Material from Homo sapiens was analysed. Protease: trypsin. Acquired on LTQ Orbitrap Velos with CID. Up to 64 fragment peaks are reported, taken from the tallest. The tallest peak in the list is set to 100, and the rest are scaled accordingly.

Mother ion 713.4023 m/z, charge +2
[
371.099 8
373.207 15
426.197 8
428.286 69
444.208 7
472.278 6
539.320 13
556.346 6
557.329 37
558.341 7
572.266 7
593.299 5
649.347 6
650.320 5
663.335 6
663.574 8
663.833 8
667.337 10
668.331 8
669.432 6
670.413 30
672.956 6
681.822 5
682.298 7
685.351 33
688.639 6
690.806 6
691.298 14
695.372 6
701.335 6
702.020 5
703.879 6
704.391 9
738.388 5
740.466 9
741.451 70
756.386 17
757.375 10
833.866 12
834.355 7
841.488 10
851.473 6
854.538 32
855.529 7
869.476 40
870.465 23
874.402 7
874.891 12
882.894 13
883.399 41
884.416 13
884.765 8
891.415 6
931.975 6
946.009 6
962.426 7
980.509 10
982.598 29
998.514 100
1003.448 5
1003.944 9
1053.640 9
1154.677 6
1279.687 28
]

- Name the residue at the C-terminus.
  Lysine, i.e. K.

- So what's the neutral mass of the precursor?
  First m/z − 1.00728, then × 2: 1424.790 Da.

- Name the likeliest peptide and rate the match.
  GDVTAQIALQ[Deamidated]PALK
How sure: 0.98

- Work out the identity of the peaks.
  b10 at 998.514 | y7 at 741.451 | y4 at 428.286 | b9 at 869.476 | y5 at 557.329 | b7 at 685.351 | y8 at 854.538 | y6 at 670.413 | y9 at 982.598 | b13 at 1279.687 | b8 at 756.386 | b7-H2O at 667.337 | b10-H2O at 980.509 | p-H2O^2 at 704.391 | b5-H2O at 426.197 | b7-NH3 at 668.331 | b6 at 572.266 | b5 at 444.208 | y11 at 1154.677

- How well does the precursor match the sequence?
  Calculation gives m/z 713.4010, hence an error of +1.8 ppm.

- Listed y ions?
  y4, y5, y6, y7, y8, y9 and y11.